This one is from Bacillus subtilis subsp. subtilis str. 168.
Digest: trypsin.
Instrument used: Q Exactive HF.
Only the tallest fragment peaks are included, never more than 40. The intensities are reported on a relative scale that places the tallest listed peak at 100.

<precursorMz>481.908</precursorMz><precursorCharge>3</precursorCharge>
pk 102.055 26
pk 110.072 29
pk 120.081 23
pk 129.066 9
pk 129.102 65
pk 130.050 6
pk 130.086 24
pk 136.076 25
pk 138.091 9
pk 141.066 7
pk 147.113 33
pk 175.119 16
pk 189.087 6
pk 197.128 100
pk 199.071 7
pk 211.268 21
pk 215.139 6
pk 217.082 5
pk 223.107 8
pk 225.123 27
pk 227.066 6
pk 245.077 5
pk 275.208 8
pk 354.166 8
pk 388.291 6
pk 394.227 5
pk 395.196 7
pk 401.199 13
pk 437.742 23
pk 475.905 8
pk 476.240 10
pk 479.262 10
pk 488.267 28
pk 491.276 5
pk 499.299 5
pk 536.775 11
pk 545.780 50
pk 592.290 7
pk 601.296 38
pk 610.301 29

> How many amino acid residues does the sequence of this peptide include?
12 amino acid residues.

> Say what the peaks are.
147.113 = y1, 275.208 = y2, 388.291 = y3, 394.227 = y6(2+), 437.742 = y7(2+), 488.267 = y8(2+), 545.780 = y9(2+), 610.301 = y10(2+), 225.123 = b2, 354.166 = b3, 129.102 = y1-H2O, 130.086 = y1-NH3, 479.262 = y8-H2O(2+), 536.775 = y9-H2O(2+), 601.296 = y10-H2O(2+), 197.128 = a2, 475.905 = p-H2O(3+), 189.087 = TS internal, 199.071 = DT-H2O internal, 217.082 = DT internal, 227.066 = ED-H2O internal, 245.077 = ED internal, 102.055 = immonium E, 110.072 = immonium H, 120.081 = immonium F, 476.240 = p-H2O(3+)+i

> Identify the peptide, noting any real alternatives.
[Gln->pyro-Glu]-QLEDTSDHFLKK [99%]

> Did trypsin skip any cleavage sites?
1, namely after K11.

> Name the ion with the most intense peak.
You are looking at a2 at m/z 197.128, which corresponds to the first 2 residues (QL), charge 1+, minus CO.

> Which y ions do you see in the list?
y1, y2, y3, y6, y7, y8, y9 and y10.